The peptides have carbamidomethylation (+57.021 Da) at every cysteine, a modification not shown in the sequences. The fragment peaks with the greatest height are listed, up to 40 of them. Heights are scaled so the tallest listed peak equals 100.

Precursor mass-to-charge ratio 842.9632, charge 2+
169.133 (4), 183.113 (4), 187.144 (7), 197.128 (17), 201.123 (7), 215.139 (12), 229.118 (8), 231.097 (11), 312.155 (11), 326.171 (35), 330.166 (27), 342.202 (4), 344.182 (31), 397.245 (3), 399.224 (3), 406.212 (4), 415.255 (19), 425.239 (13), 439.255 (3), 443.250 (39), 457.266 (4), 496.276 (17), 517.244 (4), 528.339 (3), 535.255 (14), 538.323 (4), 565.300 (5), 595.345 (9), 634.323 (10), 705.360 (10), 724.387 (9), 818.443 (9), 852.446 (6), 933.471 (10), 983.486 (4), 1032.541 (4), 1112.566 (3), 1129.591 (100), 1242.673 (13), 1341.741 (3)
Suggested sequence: ITEVIPVDLAVEQMK (prob. 99%)
PTMs: none | Theoretical neutral mass: 1683.9117 Da | Intensity explained: 93% | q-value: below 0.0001 | Measured neutral mass: 1683.912 Da | Stretches of unproven order: I1-T2, Q13-K15
Peaks accounted for:
169.133 4 ?
183.113 4 ?
187.144 7 a2
197.128 17 b2-18
201.123 7 internal-EV-28
215.139 12 b2
229.118 8 internal-EV
231.097 11 internal-TE
312.155 11 internal-PVD
326.171 35 b3-18
330.166 27 internal-TEV
342.202 4 internal-EVI
344.182 31 b3
397.245 3 ?
399.224 3 internal-VDLA
406.212 4 y3
415.255 19 a4
425.239 13 b4-18
439.255 3 internal-EVIP
443.250 39 b4
457.266 4 ?
496.276 17 internal-PVDLA
517.244 4 y4-18
528.339 3 ?
535.255 14 y4
538.323 4 b5-18
565.300 5 y10^2
595.345 9 internal-PVDLAV
634.323 10 y5
705.360 10 y6
724.387 9 ?
818.443 9 y7
852.446 6 ?
933.471 10 y8
983.486 4 ?
1032.541 4 y9
1112.566 3 y10-17
1129.591 100 y10
1242.673 13 y11
1341.741 3 y12

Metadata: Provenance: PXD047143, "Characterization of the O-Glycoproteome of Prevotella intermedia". The sample derives from Prevotella intermedia ATCC 25611 = DSM 20706. Experimental condition: strain: ATCC 25611. Digestion of the proteins employed trypsin. Acquisition instrument: Orbitrap Fusion Lumos.